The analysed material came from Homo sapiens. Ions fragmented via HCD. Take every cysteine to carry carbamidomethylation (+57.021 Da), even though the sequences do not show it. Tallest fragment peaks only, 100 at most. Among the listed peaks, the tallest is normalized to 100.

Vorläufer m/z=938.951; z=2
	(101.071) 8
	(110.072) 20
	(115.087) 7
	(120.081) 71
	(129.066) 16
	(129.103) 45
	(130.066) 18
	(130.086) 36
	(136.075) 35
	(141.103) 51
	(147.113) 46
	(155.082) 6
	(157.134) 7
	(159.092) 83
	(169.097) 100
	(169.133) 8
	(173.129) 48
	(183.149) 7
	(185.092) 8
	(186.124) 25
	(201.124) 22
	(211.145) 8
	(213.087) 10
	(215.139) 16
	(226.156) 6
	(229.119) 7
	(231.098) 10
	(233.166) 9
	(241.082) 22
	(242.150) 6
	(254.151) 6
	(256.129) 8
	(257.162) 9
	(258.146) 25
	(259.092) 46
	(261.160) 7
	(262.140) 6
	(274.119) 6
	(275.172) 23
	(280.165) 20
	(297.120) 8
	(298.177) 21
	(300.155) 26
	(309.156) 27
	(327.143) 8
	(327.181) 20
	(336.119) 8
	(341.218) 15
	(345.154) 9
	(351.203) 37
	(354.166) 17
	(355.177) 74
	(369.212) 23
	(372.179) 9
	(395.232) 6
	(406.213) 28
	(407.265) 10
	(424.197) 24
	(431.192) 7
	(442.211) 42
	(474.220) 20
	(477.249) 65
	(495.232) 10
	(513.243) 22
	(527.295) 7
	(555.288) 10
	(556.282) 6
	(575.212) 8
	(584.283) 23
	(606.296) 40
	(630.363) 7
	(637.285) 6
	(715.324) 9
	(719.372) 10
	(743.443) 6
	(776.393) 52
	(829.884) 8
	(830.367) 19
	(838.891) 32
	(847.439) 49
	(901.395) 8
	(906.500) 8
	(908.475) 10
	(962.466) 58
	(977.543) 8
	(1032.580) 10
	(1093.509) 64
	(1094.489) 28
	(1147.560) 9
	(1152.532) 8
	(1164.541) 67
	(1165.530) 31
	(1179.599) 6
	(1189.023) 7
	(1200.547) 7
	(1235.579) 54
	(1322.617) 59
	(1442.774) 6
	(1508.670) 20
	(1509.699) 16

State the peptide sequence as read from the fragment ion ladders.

The precursor sits at m/z 938.951 with charge 2+, so the neutral mass is 1875.887 Da.

The y ladder begins at 19.018 (water plus a proton) and is read from the C-terminus:
y1 147.113: +128.095 = K
y2 275.172: +128.059 = Q
y3 406.213: +131.041 = M
y4 477.249: +71.036 = A
y5 606.296: +129.047 = E
y6 719.372: +113.076 = L/I
y7 776.393: +57.021 = G
y8 847.439: +71.046 = A
y9 962.466: +115.027 = D
y10 1093.509: +131.043 = M
y11 1164.541: +71.032 = A
y12 1235.579: +71.038 = A
y13 1322.617: +87.038 = S
Gap from the last y ion to MH+: 554.28 = a stretch of undetermined residues

The b series goes from the N-terminus, and its starting value is a proton (1.007):
b2 201.124: +200.117 = perhaps L/I + S, or T + V (order unknown)
b3 298.177: +97.053 = P
b4 369.212: +71.035 = A
b5 555.288: +186.076 = W

These singly charged ions give only part of the sequence: <gap 200.117>PAWSAAMDAGLEAMQK. Mass does not tell L from I, so L stands for either.

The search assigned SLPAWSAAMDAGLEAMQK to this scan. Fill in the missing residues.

The gap of 200.117 is SL, calculated 200.116.
The whole peptide comes to 1875.886 Da, against 1875.887 measured.

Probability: 99%
Fragment ions: Q immonium = 101.071 | int AG = 129.066 | y1-18 = 129.103 | y1-17 = 130.086 | int PA-28 = 141.103 | y1 = 147.113 | W immonium = 159.092 | int PA = 169.097 | a2 = 173.129 | int LP-28 = 183.149 | b2 = 201.124 | int LP = 211.145 | int AGL = 242.150 | y2-18 = 257.162 | y2-17 = 258.146 | int WS = 274.119 | y2 = 275.172 | b3-18 = 280.165 | b3 = 298.177 | int GLE = 300.155 | int AWS-18 = 327.143 | a4 = 341.218 | int AWS = 345.154 | b4-18 = 351.203 | int PAW = 355.177 | b4 = 369.212 | y3 = 406.213 | int PAWS = 442.211 | y4 = 477.249 | int PAWSA = 513.243 | a5 = 527.295 | b5 = 555.288 | int PAWSAA = 584.283 | y5 = 606.296 | y6 = 719.372 | y7 = 776.393 | y16-18^2 = 829.884 | y16-17^2 = 830.367 | y16^2 = 838.891 | y8 = 847.439 | y9 = 962.466 | y10 = 1093.509 | y11 = 1164.541 | y12 = 1235.579 | y13 = 1322.617 | y14 = 1508.670